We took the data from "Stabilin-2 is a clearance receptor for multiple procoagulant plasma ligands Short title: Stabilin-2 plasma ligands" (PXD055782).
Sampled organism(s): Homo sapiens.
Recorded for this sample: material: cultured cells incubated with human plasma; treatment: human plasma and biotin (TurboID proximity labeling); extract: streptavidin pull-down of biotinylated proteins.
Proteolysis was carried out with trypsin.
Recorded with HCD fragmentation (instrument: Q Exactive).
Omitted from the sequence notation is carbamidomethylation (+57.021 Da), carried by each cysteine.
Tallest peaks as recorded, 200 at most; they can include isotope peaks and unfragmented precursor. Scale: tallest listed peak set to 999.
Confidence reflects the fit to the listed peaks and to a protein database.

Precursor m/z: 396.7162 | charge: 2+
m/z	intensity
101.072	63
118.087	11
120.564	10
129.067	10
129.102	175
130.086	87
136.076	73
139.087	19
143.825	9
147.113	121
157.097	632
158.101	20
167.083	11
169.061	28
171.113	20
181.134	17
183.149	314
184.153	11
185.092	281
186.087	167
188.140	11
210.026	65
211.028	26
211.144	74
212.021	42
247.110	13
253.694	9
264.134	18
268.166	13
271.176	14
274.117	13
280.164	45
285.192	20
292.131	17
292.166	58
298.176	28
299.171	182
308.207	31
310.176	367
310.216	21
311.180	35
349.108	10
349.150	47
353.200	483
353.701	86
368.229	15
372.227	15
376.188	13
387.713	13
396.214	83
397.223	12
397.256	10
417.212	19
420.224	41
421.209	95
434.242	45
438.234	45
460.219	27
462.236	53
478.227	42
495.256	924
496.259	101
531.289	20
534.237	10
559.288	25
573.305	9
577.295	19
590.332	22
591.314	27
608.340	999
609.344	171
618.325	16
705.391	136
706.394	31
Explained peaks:
608.340: y5
495.256: y4
157.097: a2
353.200: y6^2
310.176: y2
183.149: int. PL-CO
185.092: b2
299.171: int. LGQ
129.102: y1-H2O
609.344: y5 M+1
186.087: int. GQ
705.391: y6
147.113: y1
496.259: y4 M+1
421.209: y3-NH3
130.086: y1-NH3
353.701: y6^2 M+1
211.144: int. PL
136.076: immonium Y
101.072: immonium Q
292.166: y2-H2O
462.236: int. LGQY
349.150: int. GQY
280.164: b3-H2O
438.234: y3
478.227: y4-NH3
420.224: y3-H2O
311.180: y2 M+1
706.394: y6 M+1
298.176: b3
591.314: y5-NH3
559.288: int. PLGQY
158.101: a2 M+1
171.113: int. LG
264.134: int. QY-CO
292.131: int. QY
268.166: int. PLG
387.713: parent-H2O^2
184.153: int. PL-CO M+1
167.083: b2-H2O
Best hit: SPLGQYK
Assignment confidence: near certain, 99%
Modified residues: none | Theoretical neutral mass: 791.4178 Da | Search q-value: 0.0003 | Protein's organism: Homo sapiens | Precursor neutral mass: 791.418 Da